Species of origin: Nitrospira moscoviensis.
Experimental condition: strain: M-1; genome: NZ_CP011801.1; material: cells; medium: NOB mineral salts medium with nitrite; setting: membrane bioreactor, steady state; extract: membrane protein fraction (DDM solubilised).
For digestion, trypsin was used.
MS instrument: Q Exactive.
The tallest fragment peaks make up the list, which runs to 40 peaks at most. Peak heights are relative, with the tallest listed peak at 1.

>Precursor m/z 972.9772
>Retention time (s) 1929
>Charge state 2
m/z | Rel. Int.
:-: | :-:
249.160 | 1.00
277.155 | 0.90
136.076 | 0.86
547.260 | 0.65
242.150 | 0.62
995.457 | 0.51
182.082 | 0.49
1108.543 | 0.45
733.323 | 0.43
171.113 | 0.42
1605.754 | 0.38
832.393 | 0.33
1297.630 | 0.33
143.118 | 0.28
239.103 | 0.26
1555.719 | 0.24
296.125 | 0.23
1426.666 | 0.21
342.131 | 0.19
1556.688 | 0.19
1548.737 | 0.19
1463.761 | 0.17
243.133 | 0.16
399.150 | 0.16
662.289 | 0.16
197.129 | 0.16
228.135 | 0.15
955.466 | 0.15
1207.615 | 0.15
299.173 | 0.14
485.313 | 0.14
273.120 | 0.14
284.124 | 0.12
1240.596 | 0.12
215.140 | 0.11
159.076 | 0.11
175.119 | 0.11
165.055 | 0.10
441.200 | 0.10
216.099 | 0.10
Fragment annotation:
immonium Y: 136.08
internal GI-CO: 143.12
internal SA: 159.08
internal GI: 171.11
y(1)+: 182.08
internal IE-CO: 215.14
internal SAG: 216.10
internal GGI: 228.14
y(2)+: 239.10
internal IE: 243.13
a(2)+: 249.16
internal SAGG: 273.12
b(2)+: 277.16
y(3)+: 296.13
y(9)+: 955.47
y(12)+: 1240.60
y(13)+: 1297.63
y(14)+: 1426.67
y(15)+: 1555.72
Best match: YLIEEGGIDRTMISAGGY
Confidence in the match: 0.99
Other contenders: n/a
Modifications: none
Calculated mass: 1943.9299 Da
Mass error: +5.1 ppm
Intensity explained: 53%
Bond coverage: 9 of 17
Source protein: OmpA-like domain-containing protein (NITMOv2_2507, A0A0K2GD97)
Taxon: Nitrospira moscoviensis
Precursor neutral mass: 1943.940 Da
Peptide ends: one end was not made by the enzyme
Residues the ladder does not order: Y1-L2, G7-D9, R10-A15